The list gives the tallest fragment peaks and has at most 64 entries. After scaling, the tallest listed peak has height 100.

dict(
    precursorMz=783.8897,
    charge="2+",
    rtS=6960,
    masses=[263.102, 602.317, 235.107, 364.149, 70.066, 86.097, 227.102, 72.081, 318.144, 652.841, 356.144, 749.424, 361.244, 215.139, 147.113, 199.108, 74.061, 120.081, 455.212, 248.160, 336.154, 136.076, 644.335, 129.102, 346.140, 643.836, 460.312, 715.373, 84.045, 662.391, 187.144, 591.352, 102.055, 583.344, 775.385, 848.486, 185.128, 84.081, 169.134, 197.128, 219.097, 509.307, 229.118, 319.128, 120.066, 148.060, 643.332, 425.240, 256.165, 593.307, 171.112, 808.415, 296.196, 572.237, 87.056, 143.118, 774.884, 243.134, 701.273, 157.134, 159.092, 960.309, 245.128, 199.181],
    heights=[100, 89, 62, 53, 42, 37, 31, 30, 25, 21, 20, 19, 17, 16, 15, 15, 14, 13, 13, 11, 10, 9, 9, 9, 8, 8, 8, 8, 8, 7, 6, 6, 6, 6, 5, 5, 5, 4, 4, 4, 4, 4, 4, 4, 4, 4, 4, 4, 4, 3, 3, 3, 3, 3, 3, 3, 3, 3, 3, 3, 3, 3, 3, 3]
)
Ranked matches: {"DFTPEEVSAMVLTK": "secure"}
PTMs: none
Precursor error: +0.1 ppm
Organism: Cryptococcus neoformans
Neutral mass: 1565.765 Da
Annotation: {"70.07": "Imm-P", "72.08": "Imm-V", "74.06": "Imm-T", "84.05": "Imm-E-18", "84.08": "Imm-K-17", "86.10": "Imm-L/I", "102.06": "Imm-E", "120.08": "Imm-F", "129.10": "y(1)-18", "147.11": "y(1)", "171.11": "internal TP-28", "187.14": "internal LT-28", "197.13": "internal LT-18", "199.11": "internal TP", "215.14": "internal LT", "227.10": "internal PE", "229.12": "internal EV", "235.11": "a(2)", "248.16": "y(2)", "263.10": "b(2)", "336.15": "a(3)", "346.14": "b(3)-18", "356.14": "internal PEE", "361.24": "y(3)", "364.15": "b(3)", "455.21": "internal PEEV", "460.31": "y(4)", "572.24": "b(5)-18", "591.35": "y(5)", "593.31": "y(11)-18^2+", "602.32": "y(11)^2+", "643.84": "y(12)-18^2+", "644.34": "y(12)-18^2+ isotope", "652.84": "y(12)^2+", "662.39": "y(6)", "701.27": "b(6)-18", "749.42": "y(7)", "774.88": "prec-18^2+", "775.39": "prec-18^2+ isotope", "848.49": "y(8)"}

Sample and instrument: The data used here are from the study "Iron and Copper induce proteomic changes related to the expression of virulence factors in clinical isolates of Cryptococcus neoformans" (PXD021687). Organism: Cryptococcus neoformans VNI. The sample: strain: clinical isolate 2807 (VNI); material: cytoplasmic protein extract of yeast cells; medium: minimal medium. Enzyme: trypsin. Instrument | Q Exactive HF.